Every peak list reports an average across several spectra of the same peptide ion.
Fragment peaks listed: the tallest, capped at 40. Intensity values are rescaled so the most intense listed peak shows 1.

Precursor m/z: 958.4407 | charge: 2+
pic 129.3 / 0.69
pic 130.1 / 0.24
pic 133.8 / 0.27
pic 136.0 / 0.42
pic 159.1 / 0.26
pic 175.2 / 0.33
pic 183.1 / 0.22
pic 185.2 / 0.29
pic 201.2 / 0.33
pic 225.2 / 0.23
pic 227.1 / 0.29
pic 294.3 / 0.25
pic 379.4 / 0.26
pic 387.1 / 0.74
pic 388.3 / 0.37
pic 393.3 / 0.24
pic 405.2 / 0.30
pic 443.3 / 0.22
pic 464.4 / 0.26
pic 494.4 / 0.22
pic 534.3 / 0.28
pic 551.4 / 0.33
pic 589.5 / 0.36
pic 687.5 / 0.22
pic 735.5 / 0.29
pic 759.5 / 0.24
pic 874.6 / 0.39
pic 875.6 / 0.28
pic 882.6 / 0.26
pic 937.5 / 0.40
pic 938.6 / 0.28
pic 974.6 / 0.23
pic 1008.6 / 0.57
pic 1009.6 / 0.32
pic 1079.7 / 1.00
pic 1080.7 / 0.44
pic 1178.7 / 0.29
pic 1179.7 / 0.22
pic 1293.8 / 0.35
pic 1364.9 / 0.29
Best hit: EDC(+57.02)FADVAASDALSAVFK
Match probability: 99%
Modifications: carbamidomethylation on C3
Calculated mass: 1914.8669 Da
Matched intensity: 53%
Order not fixed by the main ion series: E1-C3, S10-D11, A12-L13, F17-K18
Peak annotations:
pic 129.3 / 0.69 ?
pic 130.1 / 0.24 ?
pic 133.8 / 0.27 ?
pic 136.0 / 0.42 ?
pic 159.1 / 0.26 ?
pic 175.2 / 0.33 ?
pic 183.1 / 0.22 ?
pic 185.2 / 0.29 ?
pic 201.2 / 0.33 ?
pic 225.2 / 0.23 ?
pic 227.1 / 0.29 b2-H2O+
pic 294.3 / 0.25 y2+
pic 379.4 / 0.26 ?
pic 387.1 / 0.74 b3-H2O+
pic 388.3 / 0.37 ?
pic 393.3 / 0.24 y3+
pic 405.2 / 0.30 b3+
pic 443.3 / 0.22 ?
pic 464.4 / 0.26 y4+
pic 494.4 / 0.22 ?
pic 534.3 / 0.28 b4-H2O+ or y5-NH3+
pic 551.4 / 0.33 y5+
pic 589.5 / 0.36 ?
pic 687.5 / 0.22 ?
pic 735.5 / 0.29 y7+
pic 759.5 / 0.24 ?
pic 874.6 / 0.39 ?
pic 875.6 / 0.28 ?
pic 882.6 / 0.26 ?
pic 937.5 / 0.40 y9+
pic 938.6 / 0.28 y9+ isotope
pic 974.6 / 0.23 ?
pic 1008.6 / 0.57 y10+
pic 1009.6 / 0.32 y10+ isotope
pic 1079.7 / 1.00 y11+
pic 1080.7 / 0.44 y11+ isotope
pic 1178.7 / 0.29 y12+
pic 1179.7 / 0.22 y12+ isotope
pic 1293.8 / 0.35 y13+
pic 1364.9 / 0.29 y14+

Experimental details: The sample is from Zea mays. Fragmentation = HCD. Low-resolution MS/MS; allow 0.5 m/z on fragment masses.